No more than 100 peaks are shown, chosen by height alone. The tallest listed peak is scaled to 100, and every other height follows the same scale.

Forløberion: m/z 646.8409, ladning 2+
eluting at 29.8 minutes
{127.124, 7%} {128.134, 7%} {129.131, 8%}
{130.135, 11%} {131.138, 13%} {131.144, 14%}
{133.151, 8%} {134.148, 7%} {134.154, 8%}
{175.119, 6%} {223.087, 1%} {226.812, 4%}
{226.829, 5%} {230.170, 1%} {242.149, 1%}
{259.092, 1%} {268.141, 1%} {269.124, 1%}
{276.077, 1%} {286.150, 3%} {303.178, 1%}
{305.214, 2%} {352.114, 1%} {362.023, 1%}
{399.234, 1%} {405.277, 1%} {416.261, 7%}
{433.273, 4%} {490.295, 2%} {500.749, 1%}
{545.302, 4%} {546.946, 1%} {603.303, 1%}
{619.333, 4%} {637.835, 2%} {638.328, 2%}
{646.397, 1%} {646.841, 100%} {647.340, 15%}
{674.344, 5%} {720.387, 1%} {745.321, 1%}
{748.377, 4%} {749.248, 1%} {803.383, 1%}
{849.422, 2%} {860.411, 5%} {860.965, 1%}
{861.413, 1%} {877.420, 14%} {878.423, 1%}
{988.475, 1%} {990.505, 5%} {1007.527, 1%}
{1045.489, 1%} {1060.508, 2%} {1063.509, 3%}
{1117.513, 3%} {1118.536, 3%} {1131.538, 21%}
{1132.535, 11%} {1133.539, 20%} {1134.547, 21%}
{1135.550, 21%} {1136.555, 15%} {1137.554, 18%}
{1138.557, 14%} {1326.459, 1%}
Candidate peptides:
* (tmtpro)-QGEEEIQR (near certain)
Modified residues: a TMTpro tag on the N-terminus; Backbone bonds with an ion: 7 of 7; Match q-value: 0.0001; Taxon: Bdellovibrio bacteriovorus
Ions assigned: y1 175.119, y2 303.178, y3 416.261, y4 545.302, y5 674.344, y6 803.383, y7 860.411, b1 433.273, b2 490.295, b3 619.333, b4 748.377, b5 877.420, b6 990.505, y2-NH3 286.150, y3-NH3 399.234, a1 405.277, a4 720.387, a5 849.422, precursor-H2O++ 637.835, precursor-NH3++ 638.328, precursor++ 646.841, cleaved tag 305.214, tag reporter 127.124, tag reporter 128.134, tag reporter 129.131, tag reporter 130.135, tag reporter 131.138, tag reporter 131.144, tag reporter 133.151, tag reporter 134.148, tag reporter 134.154, precursor++ isotope 647.340, y7 isotope 861.413, b5 isotope 878.423

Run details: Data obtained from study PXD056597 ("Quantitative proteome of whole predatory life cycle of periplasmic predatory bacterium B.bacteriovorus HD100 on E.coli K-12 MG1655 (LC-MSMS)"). The specimen is from Bdellovibrio bacteriovorus HD100. Experimental condition: strain: HD100 and K-12 MG1655; material: cell pellet; genotype: wild type; medium: Ca/HEPES buffer. Protease for the digest: trypsin. What were the spectra measured on? Orbitrap Fusion Lumos.